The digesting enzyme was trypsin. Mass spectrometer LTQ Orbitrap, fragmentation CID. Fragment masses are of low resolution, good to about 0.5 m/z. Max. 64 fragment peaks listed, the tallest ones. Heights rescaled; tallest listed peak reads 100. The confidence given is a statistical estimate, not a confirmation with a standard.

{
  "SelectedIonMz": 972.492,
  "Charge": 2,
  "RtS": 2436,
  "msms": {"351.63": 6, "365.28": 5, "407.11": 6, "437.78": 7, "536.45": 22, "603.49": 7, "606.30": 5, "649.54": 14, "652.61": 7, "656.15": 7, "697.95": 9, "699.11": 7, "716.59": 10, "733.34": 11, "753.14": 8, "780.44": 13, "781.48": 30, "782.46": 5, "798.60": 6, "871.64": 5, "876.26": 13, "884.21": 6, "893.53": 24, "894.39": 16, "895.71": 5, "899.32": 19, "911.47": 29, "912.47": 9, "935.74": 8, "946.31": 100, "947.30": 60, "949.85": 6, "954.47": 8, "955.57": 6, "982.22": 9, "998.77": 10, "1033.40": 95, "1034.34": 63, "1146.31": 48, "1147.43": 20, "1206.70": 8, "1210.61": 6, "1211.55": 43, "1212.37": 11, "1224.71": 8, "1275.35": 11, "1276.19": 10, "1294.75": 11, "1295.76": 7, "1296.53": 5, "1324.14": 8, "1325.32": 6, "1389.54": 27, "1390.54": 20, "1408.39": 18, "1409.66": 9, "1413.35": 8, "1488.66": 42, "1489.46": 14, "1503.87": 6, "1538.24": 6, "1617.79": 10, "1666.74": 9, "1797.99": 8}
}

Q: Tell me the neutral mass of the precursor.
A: 1942.969 Da, found by subtracting 1.00728 from the m/z and multiplying the difference by 2.

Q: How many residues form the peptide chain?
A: Residue count: 18.

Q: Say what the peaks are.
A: 407.11 y3; 780.44 b8-H2O; 781.48 b8-NH3; 782.46 b8-NH3 13C; 893.53 b9-H2O; 911.47 b9; 912.47 b9 13C; 946.31 y8; 947.30 y8 13C; 1033.40 y9; 1034.34 y9 13C; 1146.31 y10; 1147.43 y10 13C; 1206.70 b12-H2O; 1224.71 b12; 1275.35 y11; 1276.19 y11 13C; 1389.54 y12; 1408.39 b14; 1488.66 y13; 1489.46 y13 13C; 1617.79 y14; 1666.74 b16; 1797.99 b17

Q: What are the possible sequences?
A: GIGVEVNELSPEAIEEMK
Probability: 99%
Next best: none

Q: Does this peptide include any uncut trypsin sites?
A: Zero missed sites.